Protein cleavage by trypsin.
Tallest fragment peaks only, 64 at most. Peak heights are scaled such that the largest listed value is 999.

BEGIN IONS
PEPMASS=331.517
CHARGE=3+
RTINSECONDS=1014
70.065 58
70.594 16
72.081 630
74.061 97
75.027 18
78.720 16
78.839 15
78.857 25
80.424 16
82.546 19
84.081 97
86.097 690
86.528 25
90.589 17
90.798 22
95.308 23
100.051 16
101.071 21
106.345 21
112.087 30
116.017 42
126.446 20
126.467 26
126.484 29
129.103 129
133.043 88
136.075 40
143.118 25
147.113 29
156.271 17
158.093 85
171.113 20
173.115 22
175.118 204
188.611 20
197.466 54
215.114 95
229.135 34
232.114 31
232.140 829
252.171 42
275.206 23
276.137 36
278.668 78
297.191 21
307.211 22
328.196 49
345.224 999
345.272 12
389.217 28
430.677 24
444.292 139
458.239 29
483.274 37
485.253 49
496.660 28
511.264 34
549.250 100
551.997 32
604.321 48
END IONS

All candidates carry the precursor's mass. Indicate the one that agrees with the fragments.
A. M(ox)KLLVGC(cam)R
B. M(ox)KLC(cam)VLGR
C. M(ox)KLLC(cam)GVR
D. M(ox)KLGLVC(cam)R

The answer is B.

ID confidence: very high
Annotation: 72.081 (imm(V)) | 84.081 (imm(K-NH3)) | 86.097 (imm(L/I)) | 112.087 (imm(R-NH3)) | 133.043 (imm(C(cam))) | 143.118 (int(LG-CO)) | 158.093 (y1-NH3+) | 171.113 (int(LG)) | 173.115 (y3++) | 175.118 (y1+) | 215.114 (y2-NH3+) | 232.140 (y2+) | 276.137 (b2+) | 328.196 (y3-NH3+) | 345.224 (y3+) | 389.217 (b3+) | 444.292 (y4+) | 485.253 (b4-CH4SO+) | 549.250 (b4+) | 604.321 (y5+)